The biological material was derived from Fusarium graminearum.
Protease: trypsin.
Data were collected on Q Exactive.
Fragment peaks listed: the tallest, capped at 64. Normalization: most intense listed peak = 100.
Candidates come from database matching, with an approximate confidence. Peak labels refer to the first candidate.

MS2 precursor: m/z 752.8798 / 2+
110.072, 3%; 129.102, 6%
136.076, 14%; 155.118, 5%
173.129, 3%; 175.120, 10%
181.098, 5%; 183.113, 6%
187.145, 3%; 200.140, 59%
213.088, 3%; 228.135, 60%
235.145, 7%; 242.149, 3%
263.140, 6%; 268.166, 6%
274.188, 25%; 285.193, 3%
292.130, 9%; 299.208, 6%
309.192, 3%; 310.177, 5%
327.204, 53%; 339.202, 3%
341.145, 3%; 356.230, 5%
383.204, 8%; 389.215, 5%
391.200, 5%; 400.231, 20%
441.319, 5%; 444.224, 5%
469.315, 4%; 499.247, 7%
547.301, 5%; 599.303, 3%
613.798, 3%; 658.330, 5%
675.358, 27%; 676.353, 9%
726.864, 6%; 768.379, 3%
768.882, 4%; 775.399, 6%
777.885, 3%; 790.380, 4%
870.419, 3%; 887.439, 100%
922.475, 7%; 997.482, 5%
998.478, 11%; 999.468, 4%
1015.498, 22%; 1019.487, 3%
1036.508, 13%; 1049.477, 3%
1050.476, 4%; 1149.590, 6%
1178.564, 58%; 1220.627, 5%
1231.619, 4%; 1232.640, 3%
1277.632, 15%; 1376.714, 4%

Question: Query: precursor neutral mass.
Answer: In daltons, 1503.745, from (m/z − 1.00728) × 2.

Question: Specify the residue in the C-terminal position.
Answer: R, arginine.

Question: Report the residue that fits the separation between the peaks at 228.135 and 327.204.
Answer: The residue mass of valine (V) is 99.068, which matches the gap of 99.069.

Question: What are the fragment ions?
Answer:
175.120,y1+ +R
400.231,y4+ +PGA
547.301,y5+ +F
675.358,y6+ +Q
790.380,y7+ +D
887.439,y8+ +P
444.224,y8++
1015.498,y9+ +Q
1178.564,y10+ +Y
1277.632,y11+ +V
228.135,b2+ +NL
327.204,b3+ +V
383.204,y4-NH3+
658.330,y6-NH3+
870.419,y8-NH3+
997.482,y9-H2O+
998.478,y9-NH3+
499.247,y9-H2O++
309.192,b3-H2O+
310.177,b3-NH3+
200.140,a2+
299.208,a3+
213.088,internal PD
235.145,internal VY-CO
263.140,internal VY
292.130,internal YQ
341.145,internal QPD
391.200,internal VYQ
136.076,Imm-Y

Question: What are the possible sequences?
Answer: NLVYQPDQFPGAR (99%)
Likely co-fragmented peptide: KGVAINFVTADDVR, charge 2, m/z 752.91; its peaks: y2+ 274.188, b3+ 285.193, b4+ 356.230, y3+ 389.215, b5+ 469.315, y7+ 775.399, y9+ 1036.508, y10+ 1149.590, y11+ 1220.627, y13+ 1376.714